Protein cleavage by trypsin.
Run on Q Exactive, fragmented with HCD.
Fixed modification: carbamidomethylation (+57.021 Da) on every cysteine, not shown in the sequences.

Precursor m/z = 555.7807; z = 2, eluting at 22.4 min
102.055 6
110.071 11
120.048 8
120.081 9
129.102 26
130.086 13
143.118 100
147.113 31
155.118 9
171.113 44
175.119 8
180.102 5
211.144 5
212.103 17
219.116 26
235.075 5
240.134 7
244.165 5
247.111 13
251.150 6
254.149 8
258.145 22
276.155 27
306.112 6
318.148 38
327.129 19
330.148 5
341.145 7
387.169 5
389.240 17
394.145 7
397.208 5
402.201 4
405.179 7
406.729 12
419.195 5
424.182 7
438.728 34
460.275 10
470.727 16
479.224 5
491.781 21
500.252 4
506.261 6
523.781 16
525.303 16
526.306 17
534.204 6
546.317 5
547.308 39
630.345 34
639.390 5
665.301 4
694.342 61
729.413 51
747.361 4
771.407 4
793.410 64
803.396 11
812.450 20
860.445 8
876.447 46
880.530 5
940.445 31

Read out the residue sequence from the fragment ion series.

Precursor m/z 555.7807, charge 2+, neutral mass 1109.547 Da.

y series from the C-terminal end, starting value H2O + H+ (19.018):
y1 147.113: +128.095 = K
y2 276.155: +129.042 = E
y3 389.240: +113.085 = L/I
y4 460.275: +71.035 = A
y5 547.308: +87.033 = S
y6 694.342: +147.034 = M(+15.99)
y7 793.410: +99.068 = V
y8 940.445: +147.035 = M(+15.99)
Step from the final y ion to the whole peptide (MH+): 170.11 = a gap that could be A + V, or G + L/I

b-ion series, N-terminus onward, starting at 1.007 (a proton):
b2 171.113: +170.106 = a gap that could be A + V, or G + L/I
b3 318.148: +147.035 = M(+15.99)

Partial sequence: <gap 170.106>M[Oxidation]VM[Oxidation]SALEK. L stands for leucine or isoleucine, which have the same mass.

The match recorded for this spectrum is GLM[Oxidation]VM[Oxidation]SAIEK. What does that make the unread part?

GL accounts for the 170.106 gap (calc. 170.106).
Total: 1109.546 Da calculated, 1109.547 Da from the precursor.

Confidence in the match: confident, 99%
What each peak is: imm. E 102.055, y1-H2O 129.102, y1-NH3 130.086, a2 143.118, y1 147.113, b2 171.113, internal-M[Oxidation]V-CO 219.116, internal-M[Oxidation]S 235.075, internal-M[Oxidation]V 247.111, b3-CH4SO 254.149, y2-H2O 258.145, y2 276.155, internal-M[Oxidation]SA 306.112, b3 318.148, y3 389.240, internal-M[Oxidation]VM[Oxidation] 394.145, y7^2+ 397.208, internal-VM[Oxidation]SA 405.179, internal-M[Oxidation]SAI 419.195, y8-CH4SO^2+ 438.728, y4 460.275, y8^2+ 470.727, b5-CH4SO 500.252, precursor-CH4SO^2+ 523.781, y5 547.308, y6-CH4SO 630.345, y6 694.342, y7-CH4SO 729.413, b8-CH4SO 771.407, y7 793.410, y8-CH4SO 876.447, y8 940.445